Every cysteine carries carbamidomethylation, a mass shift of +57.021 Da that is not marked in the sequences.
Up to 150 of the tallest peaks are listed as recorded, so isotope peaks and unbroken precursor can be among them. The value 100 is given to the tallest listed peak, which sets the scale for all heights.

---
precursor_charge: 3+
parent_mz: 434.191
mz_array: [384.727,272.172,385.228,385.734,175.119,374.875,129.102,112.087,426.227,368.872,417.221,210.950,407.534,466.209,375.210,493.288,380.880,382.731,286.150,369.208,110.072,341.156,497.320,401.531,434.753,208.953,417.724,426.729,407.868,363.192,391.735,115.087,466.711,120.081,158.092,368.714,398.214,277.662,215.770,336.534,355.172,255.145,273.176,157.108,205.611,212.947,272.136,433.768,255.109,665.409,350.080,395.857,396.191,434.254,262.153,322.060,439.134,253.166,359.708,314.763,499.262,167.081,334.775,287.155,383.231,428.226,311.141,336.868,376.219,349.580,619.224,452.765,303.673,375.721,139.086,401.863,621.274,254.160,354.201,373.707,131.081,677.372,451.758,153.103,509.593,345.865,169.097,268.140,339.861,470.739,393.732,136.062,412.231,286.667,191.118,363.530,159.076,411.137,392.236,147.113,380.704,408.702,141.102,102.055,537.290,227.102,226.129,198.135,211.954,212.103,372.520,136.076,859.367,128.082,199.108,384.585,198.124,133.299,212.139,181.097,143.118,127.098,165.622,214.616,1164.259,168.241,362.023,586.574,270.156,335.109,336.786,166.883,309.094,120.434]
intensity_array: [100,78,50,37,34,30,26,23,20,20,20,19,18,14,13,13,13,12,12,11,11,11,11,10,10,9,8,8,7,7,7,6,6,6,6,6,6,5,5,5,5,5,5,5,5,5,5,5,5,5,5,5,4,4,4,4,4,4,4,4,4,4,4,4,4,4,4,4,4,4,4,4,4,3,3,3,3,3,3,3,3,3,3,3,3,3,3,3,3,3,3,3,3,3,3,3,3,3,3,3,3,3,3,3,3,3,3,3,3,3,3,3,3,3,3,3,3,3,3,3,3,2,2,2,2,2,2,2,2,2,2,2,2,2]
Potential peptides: unknown
Neutral mass: 1299.551 Da

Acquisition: Source organism: Homo sapiens. Conditions of this sample: material: cultured cells (cell line). Tandem mass spectra were obtained on Q Exactive HF.